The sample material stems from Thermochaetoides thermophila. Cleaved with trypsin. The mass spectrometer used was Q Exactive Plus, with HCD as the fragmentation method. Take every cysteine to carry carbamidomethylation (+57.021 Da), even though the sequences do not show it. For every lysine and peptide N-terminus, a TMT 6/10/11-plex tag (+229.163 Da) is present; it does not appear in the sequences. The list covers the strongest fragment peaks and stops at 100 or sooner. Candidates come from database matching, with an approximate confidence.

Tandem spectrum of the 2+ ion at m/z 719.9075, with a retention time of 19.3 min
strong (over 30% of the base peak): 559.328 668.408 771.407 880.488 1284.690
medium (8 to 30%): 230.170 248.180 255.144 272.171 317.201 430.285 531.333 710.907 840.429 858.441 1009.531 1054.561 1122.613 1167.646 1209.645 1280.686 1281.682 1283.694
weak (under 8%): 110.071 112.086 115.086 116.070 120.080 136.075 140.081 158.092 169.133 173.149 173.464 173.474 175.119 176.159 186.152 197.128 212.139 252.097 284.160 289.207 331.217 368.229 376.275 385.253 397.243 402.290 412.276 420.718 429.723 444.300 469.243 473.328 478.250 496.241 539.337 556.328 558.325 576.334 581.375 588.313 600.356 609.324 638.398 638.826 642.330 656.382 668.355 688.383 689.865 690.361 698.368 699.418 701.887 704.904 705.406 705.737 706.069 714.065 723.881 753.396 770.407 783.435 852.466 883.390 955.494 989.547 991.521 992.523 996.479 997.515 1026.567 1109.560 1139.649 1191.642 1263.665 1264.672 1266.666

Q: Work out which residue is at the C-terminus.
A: That is arginine (R).

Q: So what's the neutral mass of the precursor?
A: Subtract 1.00728 from the m/z and multiply the result by 2: 1437.800 Da.

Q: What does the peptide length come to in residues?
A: Peptide length = 11 residues.

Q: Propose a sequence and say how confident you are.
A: SLEPDSPVIPR [very strong]

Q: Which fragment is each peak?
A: 112.086 immonium R-NH3, 158.092 y1-NH3, 169.133 internal PV-CO, 175.119 y1, 197.128 internal PV, 230.170 whole tag, 255.144 y2-NH3, 272.171 y2, 284.160 internal SPV, 289.207 a1, 317.201 b1, 368.229 y3-NH3, 385.253 y3, 397.243 internal SPVI, 402.290 a2, 412.276 b2-H2O, 430.285 b2, 496.241 internal PDSPV, 531.333 a3, 559.328 b3, 581.375 y5, 609.324 internal PDSPVI, 656.382 b4, 668.408 y6, 710.907 prec-H2O^2, 753.396 b5-H2O, 771.407 b5, 783.435 y7, 840.429 b6-H2O, 858.441 b6, 880.488 y8, 955.494 b7, 991.521 y9-H2O, 992.523 y9-H2O+i, 1009.531 y9, 1026.567 a8, 1054.561 b8, 1122.613 y10, 1139.649 a9, 1167.646 b9

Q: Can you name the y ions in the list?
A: y1, y2, y3, y5, y6, y7, y8, y9 and y10.

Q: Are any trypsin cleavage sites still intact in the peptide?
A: Count: 0.

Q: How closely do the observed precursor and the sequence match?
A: Theoretical m/z 719.9088; mass error -1.8 ppm.